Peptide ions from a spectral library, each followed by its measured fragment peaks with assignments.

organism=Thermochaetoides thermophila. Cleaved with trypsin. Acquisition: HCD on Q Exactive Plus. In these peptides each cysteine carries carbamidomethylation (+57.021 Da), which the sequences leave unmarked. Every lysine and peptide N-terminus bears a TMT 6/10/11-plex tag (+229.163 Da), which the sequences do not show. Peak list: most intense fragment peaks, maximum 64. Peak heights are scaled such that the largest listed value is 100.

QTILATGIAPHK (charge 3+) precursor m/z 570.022
610.3861 | 100 "y(3)"; 914.5499 | 58 "b(7)"; 305.6965 | 54 "y(3)^2+"; 376.2747 | 50 "y(1)"; 257.1704 | 48 "y(2)^2+";
513.3337 | 40 "y(2)"; 685.4467 | 36 "b(4)"; 572.3595 | 36 "b(3)"; 756.4810 | 26 "b(5)"; 767.3589 | 24;
680.3266 | 22; 681.4233 | 22 "y(4)"; 448.7727 | 20; 605.2994 | 19; 230.1697 | 17 "tag ion";
775.4034 | 14; 420.2620 | 14; 896.5393 | 13 "b(7)-H2O"; 1027.6338 | 13 "b(8)"; 749.3480 | 13;
704.3676 | 12; 857.5290 | 12 "b(6)"; 348.2046 | 12; 1098.6705 | 11 "b(9)"; 459.2754 | 10 "b(2)";
341.2151 | 10 "y(4)^2+"; 463.3066 | 10; 846.4431 | 10; 343.2248 | 9; 818.3907 | 9;
635.8786 | 7; 235.1185 | 7 "int(PH)"; 579.3366 | 7; 477.2405 | 7; 378.7433 | 7;
358.2281 | 6 "b(1)"; 689.3476 | 6; 515.3013 | 6; 468.2762 | 6 "y(7)-NH3^2+"; 404.7464 | 5;
1006.4838 | 5; 248.1802 | 5; 851.5307 | 5 "y(6)"; 110.0710 | 5 "immonium H"; 935.4473 | 5;
685.9147 | 5; 588.2721 | 5; 169.0968 | 5 "int(AP)"; 565.2993 | 4; 691.4171 | 4;
418.2305 | 4; 943.4944 | 4; 349.1823 | 4; 286.6830 | 4; 999.6381 | 4 "a(8)";
143.1176 | 4 "int(GI-CO)"; 296.6914 | 4; 262.1627 | 4; 776.3958 | 4; 141.1020 | 4 "int(AP-CO)";
544.3652 | 4 "a(3)"; 576.3912 | 3; 268.1649 | 3; 171.1125 | 3 "int(GI)"
P(correct): 99%

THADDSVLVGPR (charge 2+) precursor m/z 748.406
1338.6770 | 100; 727.4460 | 89 "y(7)"; 1341.6857 | 86; 1165.5936 | 85 "y(11)"; 842.4719 | 66 "y(8)";
1028.5350 | 63 "y(10)"; 769.3659 | 60 "b(5)"; 230.1696 | 55 "tag ion"; 654.3395 | 46 "b(4)"; 331.2168 | 45 "b(1)";
739.4014 | 44 "prec-H2O^2+"; 1068.5491 | 42 "b(8)"; 312.1657 | 42 "y(3)-NH3"; 957.4977 | 41 "y(9)"; 1337.6796 | 39;
1167.6182 | 36 "b(9)"; 1266.6390 | 34; 468.2751 | 29 "b(2)"; 955.4678 | 29 "b(7)"; 469.2309 | 23 "b(7)-H2O^2+";
255.1447 | 22 "y(2)-NH3"; 428.7022 | 21 "b(6)^2+"; 583.3018 | 20 "y(11)^2+"; 726.3898 | 20; 329.1920 | 19 "y(3)";
173.4675 | 17; 856.3950 | 17 "b(6)"; 303.2218 | 16 "a(1)"; 478.2363 | 15 "b(7)^2+"; 176.1592 | 14;
1321.6649 | 12; 173.1491 | 12; 1323.6655 | 11; 1224.6387 | 11 "b(10)"; 539.3116 | 11 "b(3)";
534.7786 | 11 "b(8)^2+"; 175.1188 | 11 "y(1)"; 419.6974 | 11 "b(6)-H2O^2+"; 428.2610 | 10 "y(4)"; 927.4681 | 10 "a(7)";
715.7217 | 10; 1320.6621 | 9; 287.1908 | 9; 411.2336 | 9 "y(4)-NH3"; 440.2791 | 8 "a(2)";
272.1710 | 8 "y(2)"; 937.4564 | 8 "b(7)-H2O"; 155.1249 | 7; 717.3928 | 7; 158.1349 | 7;
669.8431 | 7; 1302.6387 | 7; 110.0704 | 6 "immonium H"; 715.3861 | 6; 838.3939 | 6 "b(6)-H2O";
640.4149 | 6 "y(6)"; 248.1791 | 6; 1139.6125 | 6; 464.2390 | 6; 1305.6492 | 5;
1040.5559 | 5 "a(8)"; 385.1857 | 5; 671.3530 | 5; 511.3193 | 5 "a(3)"
P(correct): 99%

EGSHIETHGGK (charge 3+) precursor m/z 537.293
490.3170 | 100 "y(3)"; 640.3235 | 50 "b(4)"; 314.1913 | 40 "y(4)^2+"; 320.6650 | 31 "b(4)^2+"; 627.3756 | 28 "y(4)";
882.4500 | 28 "b(6)"; 110.0709 | 27 "immonium H"; 441.7281 | 22 "b(6)^2+"; 531.2899 | 19 "prec-H2O^3+"; 433.2956 | 19 "y(2)";
306.6677 | 18; 728.4243 | 17 "y(5)"; 753.4070 | 16 "b(5)"; 857.4650 | 15 "y(6)"; 983.4977 | 14 "b(7)";
364.7147 | 14 "y(5)^2+"; 503.2648 | 14 "b(3)"; 483.2464 | 13 "b(7)-H2O^2+"; 965.4865 | 13 "b(7)-H2O"; 299.0606 | 12;
492.2517 | 11 "b(7)^2+"; 612.3285 | 11 "a(4)"; 727.8782 | 10; 529.3225 | 9; 377.2069 | 9 "b(5)^2+";
728.3710 | 8; 230.1694 | 7 "tag ion"; 376.2743 | 7 "y(1)"; 546.7836 | 7; 726.8747 | 7;
429.2360 | 7 "y(6)^2+"; 689.4011 | 6; 725.4123 | 6 "a(5)"; 239.1131 | 6 "int(TH)"; 416.0359 | 6;
560.7801 | 5 "b(8)^2+"; 211.1184 | 4 "int(TH-CO)"; 420.2300 | 4 "y(6)-H2O^2+"; 485.7786 | 4 "y(7)^2+"; 699.3970 | 4;
489.3145 | 4; 173.4686 | 4; 622.3121 | 4 "b(4)-H2O"; 195.0871 | 4 "int(HG)"; 719.3702 | 4;
839.4548 | 4 "y(6)-H2O"; 525.2857 | 4; 854.4590 | 4 "a(6)"; 589.2908 | 4 "b(9)^2+"; 955.5063 | 3 "a(7)";
939.4704 | 3; 248.1800 | 3; 311.6602 | 3 "b(4)-H2O^2+"; 167.0551 | 3; 359.2110 | 3 "b(1)";
363.2091 | 3; 386.2704 | 3; 551.7767 | 3 "b(8)-H2O^2+"; 338.1910 | 2; 920.5464 | 2;
415.0355 | 2; 626.3243 | 2; 427.7317 | 2; 718.3689 | 2
P(correct): 99%

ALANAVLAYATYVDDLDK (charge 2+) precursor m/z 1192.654
769.4754 | 100 "b(6)"; 670.4069 | 90 "b(5)"; 376.2745 | 73 "y(1)"; 882.5590 | 60 "b(7)"; 953.5959 | 57 "b(8)";
230.1695 | 52 "tag ion"; 599.3701 | 49 "b(4)"; 414.2902 | 45 "b(2)"; 301.2065 | 40 "b(1)"; 604.3858 | 40 "y(3)";
173.4700 | 38; 719.4117 | 38 "y(4)"; 485.3271 | 37 "b(3)"; 1116.6588 | 25 "b(9)"; 1268.6580 | 25 "y(9)";
834.4392 | 25 "y(5)"; 1197.6176 | 24 "y(8)"; 1503.7588 | 24 "y(11) isotope"; 1502.7484 | 22 "y(11)"; 1431.7173 | 21 "y(10)";
1184.1504 | 21 "prec-NH3^2+"; 933.5091 | 20 "y(6)"; 491.3006 | 19 "y(2)"; 642.4116 | 18 "a(5)"; 1615.8369 | 17 "y(12)";
1187.6982 | 16 "b(10)"; 1096.5696 | 15 "y(7)"; 273.2121 | 14 "a(1)"; 741.4795 | 12 "a(6)"; 1183.6486 | 9 "prec-H2O^2+";
173.4604 | 8; 173.1488 | 7; 386.2952 | 6 "a(2)"; 571.3739 | 5 "a(4)"; 1289.7444 | 5;
132.5724 | 5; 248.1807 | 5; 1714.9009 | 4 "y(13)"; 1434.7836 | 4 "b(12)-NH3"; 136.0750 | 4 "immonium Y";
1931.5835 | 4; 669.4012 | 4; 854.5650 | 4 "a(7)"; 457.3297 | 4 "a(3)"; 397.1765 | 4;
375.2713 | 4; 768.4838 | 3; 1115.6012 | 3; 1088.6619 | 3 "a(9)"; 132.5172 | 3;
752.4493 | 3 "b(6)-NH3"; 1348.6489 | 3; 1550.8776 | 3 "b(13)"; 397.1476 | 3; 1175.6323 | 3;
330.2686 | 3; 1785.9468 | 3 "y(14)"; 1484.7542 | 3 "y(11)-H2O"; 1729.1981 | 3; 359.2157 | 3;
1543.3140 | 3; 1851.4478 | 3; 397.2311 | 3; 1288.7450 | 3 "b(11)"
P(correct): 99%

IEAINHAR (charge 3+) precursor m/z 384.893
472.2952 | 100 "b(2)"; 543.3323 | 84 "b(3)"; 497.2563 | 48 "y(4)"; 230.1694 | 36 "tag ion"; 343.2528 | 34 "b(1)";
110.0709 | 32 "immonium H"; 175.1183 | 30 "y(1)"; 246.1551 | 30 "y(2)"; 275.6801 | 29; 480.2295 | 25 "y(4)-NH3";
232.1053 | 23; 383.2136 | 23 "y(3)"; 261.6827 | 19; 515.3371 | 18 "a(3)"; 248.1798 | 15;
192.1105 | 14 "y(3)^2+"; 444.3000 | 13 "a(2)"; 315.2579 | 13 "a(1)"; 252.1082 | 12 "int(NH)"; 376.2741 | 12;
656.4164 | 11 "b(4)"; 235.0818 | 10; 604.3851 | 9; 505.3163 | 8; 209.1028 | 8 "int(HA)";
194.1281 | 7; 365.2374 | 7; 593.3139 | 6 "y(5)-NH3"; 463.2031 | 6; 770.4594 | 6 "b(5)";
323.1451 | 5 "int(NHA)"; 317.2007 | 5; 253.6851 | 5; 471.2918 | 5; 610.3377 | 5 "y(5)";
445.2593 | 5 "b(6)-H2O^2+"; 379.2178 | 5 "prec-NH3^3+"; 240.6186 | 5 "y(4)-NH3^2+"; 366.1864 | 5 "y(3)-NH3"; 377.2364 | 4;
249.1320 | 4 "y(4)^2+"; 173.4704 | 4; 793.3946 | 4 "y(7)-NH3"; 158.0921 | 4 "y(1)-NH3"; 223.1000 | 4;
229.1292 | 4 "y(2)-NH3"; 810.4197 | 4 "y(7)"; 338.7234 | 4; 628.4238 | 3 "a(4)"; 542.3270 | 3;
306.1183 | 3; 297.1605 | 3 "y(5)-NH3^2+"; 157.1330 | 3; 225.0422 | 3; 673.4438 | 3;
508.2243 | 3; 102.0547 | 3 "immonium E"; 190.0606 | 3; 112.0867 | 3 "immonium R-NH3"; 329.2377 | 3;
413.2543 | 3; 218.0557 | 3; 207.0878 | 3; 664.3517 | 3 "y(6)-NH3"
P(correct): 99%